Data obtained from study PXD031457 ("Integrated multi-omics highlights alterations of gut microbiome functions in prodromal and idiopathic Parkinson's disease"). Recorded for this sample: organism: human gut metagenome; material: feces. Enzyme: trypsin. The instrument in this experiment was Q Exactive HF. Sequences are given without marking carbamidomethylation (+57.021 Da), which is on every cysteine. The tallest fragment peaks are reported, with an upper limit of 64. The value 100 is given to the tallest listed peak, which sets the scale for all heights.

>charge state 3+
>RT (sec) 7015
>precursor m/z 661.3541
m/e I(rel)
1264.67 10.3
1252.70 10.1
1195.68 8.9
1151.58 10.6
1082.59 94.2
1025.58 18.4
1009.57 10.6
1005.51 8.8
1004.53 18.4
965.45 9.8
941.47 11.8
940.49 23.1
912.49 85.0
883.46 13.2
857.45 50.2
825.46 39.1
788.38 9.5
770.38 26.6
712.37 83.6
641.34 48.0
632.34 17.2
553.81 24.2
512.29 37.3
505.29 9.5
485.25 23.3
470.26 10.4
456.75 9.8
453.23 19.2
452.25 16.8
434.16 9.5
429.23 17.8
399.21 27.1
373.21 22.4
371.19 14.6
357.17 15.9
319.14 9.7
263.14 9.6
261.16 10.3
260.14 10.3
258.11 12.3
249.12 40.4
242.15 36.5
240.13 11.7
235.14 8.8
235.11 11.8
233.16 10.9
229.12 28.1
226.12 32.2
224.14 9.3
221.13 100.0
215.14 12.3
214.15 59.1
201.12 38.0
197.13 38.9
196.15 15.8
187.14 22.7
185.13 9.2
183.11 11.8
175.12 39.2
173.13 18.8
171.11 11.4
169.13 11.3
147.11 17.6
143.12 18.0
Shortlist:
1) TFIQEVLFFPQMKPEK, 99%
Molecular formula: C95H144N20O24S
Precursor error: +1.1 ppm
Explained intensity: 25%
Bond coverage: 8 of 15
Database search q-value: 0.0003
Neutral mass: 1981.040 Da
Order taken from the database: T1-F2, I3-V6, P10-Q11, M12-K13, P14-E15
Peaks accounted for:
147.11 → y1
221.13 → a2
242.15 → y4-H2O++
249.12 → b2
371.19 → internal-IQE
373.21 → y3
429.23 → y7++
470.26 → internal-IQEV
485.25 → internal-PQMK
632.34 → y5
857.45 → y7
1004.53 → y8
1151.58 → y9
1264.67 → y10